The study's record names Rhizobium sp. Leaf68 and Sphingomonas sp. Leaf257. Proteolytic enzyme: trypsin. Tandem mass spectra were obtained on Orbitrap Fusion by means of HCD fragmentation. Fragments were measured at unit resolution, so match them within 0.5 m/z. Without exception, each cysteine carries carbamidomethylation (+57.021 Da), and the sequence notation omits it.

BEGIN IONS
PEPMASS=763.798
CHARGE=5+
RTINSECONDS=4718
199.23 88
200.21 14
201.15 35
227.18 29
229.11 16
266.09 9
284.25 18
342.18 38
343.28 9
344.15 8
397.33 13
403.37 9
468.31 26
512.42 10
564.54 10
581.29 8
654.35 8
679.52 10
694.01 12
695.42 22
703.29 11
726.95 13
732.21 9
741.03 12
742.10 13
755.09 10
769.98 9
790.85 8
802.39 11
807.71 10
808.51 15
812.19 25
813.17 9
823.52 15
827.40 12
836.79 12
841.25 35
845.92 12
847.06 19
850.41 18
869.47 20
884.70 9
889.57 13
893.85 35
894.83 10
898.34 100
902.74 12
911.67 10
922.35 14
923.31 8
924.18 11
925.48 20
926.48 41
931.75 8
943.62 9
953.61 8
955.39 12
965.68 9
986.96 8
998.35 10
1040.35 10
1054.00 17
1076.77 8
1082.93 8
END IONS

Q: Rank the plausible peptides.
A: LLDLDSSLSARKELANELGVHAAEDGSAEQNIALHK [near certain]

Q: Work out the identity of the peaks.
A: 199.23 is a2, 227.18 is b2, 284.25 is y2, 342.18 is b3, 397.33 is y3, 468.31 is y4, 512.42 is y9²⁺, 581.29 is y5, 695.42 is y6, 742.10 is y14²⁺, 823.52 is y7, 845.92 is y16²⁺, 924.18 is y18²⁺, 926.48 is b9-H2O, 986.96 is y28³⁺

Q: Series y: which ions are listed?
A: y2, y3, y4, y5, y6, y7, y9, y14, y16, y18 and y28.

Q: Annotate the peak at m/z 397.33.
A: m/z 397.33 is labelled y3, which refers to the last 3 residues (LHK), charge 1+.

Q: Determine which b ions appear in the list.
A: b2 and b3.